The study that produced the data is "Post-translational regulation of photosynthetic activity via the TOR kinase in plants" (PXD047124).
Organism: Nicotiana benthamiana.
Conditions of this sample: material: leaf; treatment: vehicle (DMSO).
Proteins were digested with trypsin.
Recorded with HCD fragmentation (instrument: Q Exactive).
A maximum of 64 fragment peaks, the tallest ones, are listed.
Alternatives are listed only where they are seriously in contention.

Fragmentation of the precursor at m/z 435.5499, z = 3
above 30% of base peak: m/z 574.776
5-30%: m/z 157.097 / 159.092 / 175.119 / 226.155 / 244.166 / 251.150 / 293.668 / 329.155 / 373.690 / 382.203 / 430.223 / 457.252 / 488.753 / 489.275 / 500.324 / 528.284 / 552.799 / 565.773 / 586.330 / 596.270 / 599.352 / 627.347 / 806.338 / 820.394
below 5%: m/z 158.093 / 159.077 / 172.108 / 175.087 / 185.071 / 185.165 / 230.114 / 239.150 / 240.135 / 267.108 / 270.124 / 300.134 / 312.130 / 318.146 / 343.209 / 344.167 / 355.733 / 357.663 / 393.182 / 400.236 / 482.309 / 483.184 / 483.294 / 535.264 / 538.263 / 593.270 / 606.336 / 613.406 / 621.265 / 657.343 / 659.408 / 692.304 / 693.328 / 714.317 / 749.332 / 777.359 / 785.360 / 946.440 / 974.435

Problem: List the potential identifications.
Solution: GVGDRYEAGGPAR, 99%

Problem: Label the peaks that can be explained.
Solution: {"y11^2": 574.78, "y1": 175.12, "y6": 528.28, "y5": 457.25, "y9^2": 488.75, "b2": 157.10, "y8": 820.39, "int. GDR": 329.16, "y3^2": 172.11, "y1-NH3": 158.09, "y3": 343.21, "b7": 777.36}

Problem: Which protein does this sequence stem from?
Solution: Glycine-rich RNA-binding protein GRP1A-like isoform X1 (LOC104227768, A0A1U7WIA6, Nicotiana sylvestris), residues 236 to 248 (shared; other genes: 1).

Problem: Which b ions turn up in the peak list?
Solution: b2 and b7.

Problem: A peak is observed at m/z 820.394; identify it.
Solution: The ion observed at m/z 820.394 is y8. It represents the last 8 residues (YEAGGPAR), charge 1+.

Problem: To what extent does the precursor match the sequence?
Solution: The expected m/z is 435.5496, making the error +0.7 ppm.